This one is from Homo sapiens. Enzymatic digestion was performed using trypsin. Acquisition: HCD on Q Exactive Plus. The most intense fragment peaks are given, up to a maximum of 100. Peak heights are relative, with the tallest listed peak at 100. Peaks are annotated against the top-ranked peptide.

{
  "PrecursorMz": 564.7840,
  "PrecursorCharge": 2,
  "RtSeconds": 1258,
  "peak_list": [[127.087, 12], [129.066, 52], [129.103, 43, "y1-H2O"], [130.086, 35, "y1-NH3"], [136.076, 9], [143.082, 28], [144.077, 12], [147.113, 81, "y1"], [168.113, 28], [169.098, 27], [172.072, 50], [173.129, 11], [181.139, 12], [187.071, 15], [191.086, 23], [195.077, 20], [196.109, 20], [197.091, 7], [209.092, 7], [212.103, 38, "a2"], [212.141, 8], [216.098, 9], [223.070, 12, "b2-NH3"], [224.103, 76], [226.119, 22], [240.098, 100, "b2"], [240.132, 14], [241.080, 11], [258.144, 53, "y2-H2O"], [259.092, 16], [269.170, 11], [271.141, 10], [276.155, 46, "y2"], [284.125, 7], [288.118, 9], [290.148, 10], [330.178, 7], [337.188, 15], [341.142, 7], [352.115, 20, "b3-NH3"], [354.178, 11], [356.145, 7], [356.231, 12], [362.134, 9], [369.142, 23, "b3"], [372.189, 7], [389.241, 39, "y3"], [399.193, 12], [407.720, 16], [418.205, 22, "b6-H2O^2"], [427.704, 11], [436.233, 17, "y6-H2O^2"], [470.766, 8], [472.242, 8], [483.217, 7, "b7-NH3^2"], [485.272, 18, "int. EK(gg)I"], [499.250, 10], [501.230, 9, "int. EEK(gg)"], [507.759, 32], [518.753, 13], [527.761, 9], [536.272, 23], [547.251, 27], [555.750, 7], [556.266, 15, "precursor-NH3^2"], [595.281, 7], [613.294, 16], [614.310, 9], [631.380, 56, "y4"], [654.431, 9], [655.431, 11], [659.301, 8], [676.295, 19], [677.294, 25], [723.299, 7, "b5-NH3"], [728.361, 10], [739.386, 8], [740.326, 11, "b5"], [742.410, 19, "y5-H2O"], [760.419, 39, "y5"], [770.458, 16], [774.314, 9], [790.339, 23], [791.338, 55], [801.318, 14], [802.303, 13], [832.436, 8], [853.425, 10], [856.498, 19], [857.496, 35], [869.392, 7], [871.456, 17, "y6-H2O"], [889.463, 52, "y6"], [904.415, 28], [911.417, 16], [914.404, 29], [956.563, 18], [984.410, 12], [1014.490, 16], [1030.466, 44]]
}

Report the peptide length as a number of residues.
8 amino acid residues.

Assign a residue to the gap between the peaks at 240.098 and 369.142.
Gap of 129.044 observed, consistent with residue mass 129.043 for glutamate (E).

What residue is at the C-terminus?
Lysine, i.e. K.

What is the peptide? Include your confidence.
(pyro)-QQEEK(gg)IEK
Certainty: 0.99
Alternative assignments: -

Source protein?
Tubulin-specific chaperone A (TBCA, O75347), residues 32 to 39.